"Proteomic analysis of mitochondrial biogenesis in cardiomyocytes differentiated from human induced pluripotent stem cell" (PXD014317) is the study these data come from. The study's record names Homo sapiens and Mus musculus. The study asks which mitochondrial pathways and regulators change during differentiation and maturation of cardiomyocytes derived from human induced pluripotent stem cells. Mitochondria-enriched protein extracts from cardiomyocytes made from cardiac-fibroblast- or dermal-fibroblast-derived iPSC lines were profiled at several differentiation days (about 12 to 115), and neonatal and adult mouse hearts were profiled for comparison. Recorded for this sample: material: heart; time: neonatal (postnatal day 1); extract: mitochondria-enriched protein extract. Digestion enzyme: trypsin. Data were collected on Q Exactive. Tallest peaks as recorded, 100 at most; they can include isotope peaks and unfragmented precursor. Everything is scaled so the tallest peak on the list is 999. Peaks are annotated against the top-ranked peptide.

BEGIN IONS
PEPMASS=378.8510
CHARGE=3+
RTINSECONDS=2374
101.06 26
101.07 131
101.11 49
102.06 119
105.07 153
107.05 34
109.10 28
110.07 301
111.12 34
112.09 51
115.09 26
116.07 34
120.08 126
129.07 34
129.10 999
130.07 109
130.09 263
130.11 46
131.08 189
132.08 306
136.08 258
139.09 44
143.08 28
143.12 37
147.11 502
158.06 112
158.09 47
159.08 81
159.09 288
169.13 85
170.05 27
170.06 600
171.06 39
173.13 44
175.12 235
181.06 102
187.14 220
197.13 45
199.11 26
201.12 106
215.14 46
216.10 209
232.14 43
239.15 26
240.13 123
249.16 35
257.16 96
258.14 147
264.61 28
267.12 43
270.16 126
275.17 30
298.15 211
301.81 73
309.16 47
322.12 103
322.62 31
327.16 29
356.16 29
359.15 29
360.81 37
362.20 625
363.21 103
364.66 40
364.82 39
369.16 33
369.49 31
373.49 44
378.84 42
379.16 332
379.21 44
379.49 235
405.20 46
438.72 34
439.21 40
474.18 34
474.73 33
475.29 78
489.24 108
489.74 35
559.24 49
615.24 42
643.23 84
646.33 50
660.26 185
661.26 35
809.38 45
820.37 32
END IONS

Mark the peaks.
y(1) = 147.11 | y(2) = 275.17 | y(3) = 362.20 | y(4) = 475.29 | y(7) = 820.37 | y(8)²⁺ = 474.73 | b(2)²⁺ = 158.09 | b(5) = 660.26 | y(1)-H2O = 129.10 | y(1)-NH3 = 130.09 | y(2)-H2O = 257.16 | y(2)-NH3 = 258.14 | b(2)-NH3 = 298.15 | b(4)-NH3²⁺ = 264.61 | b(5)-NH3 = 643.23 | b(5)-NH3²⁺ = 322.12 | int(KDD) = 359.15 | int(KDDD) = 474.18 | immonium Q = 101.07 | immonium K = 101.11 | immonium W = 159.09 | y(1)-H2O 13C = 130.11 | b(5)-NH3²⁺ 13C = 322.62 | y(3) 13C = 363.21

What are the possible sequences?
1) WKDDDISQK (firm)

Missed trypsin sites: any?
missed=1; after K2.

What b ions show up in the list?
b2 and b5.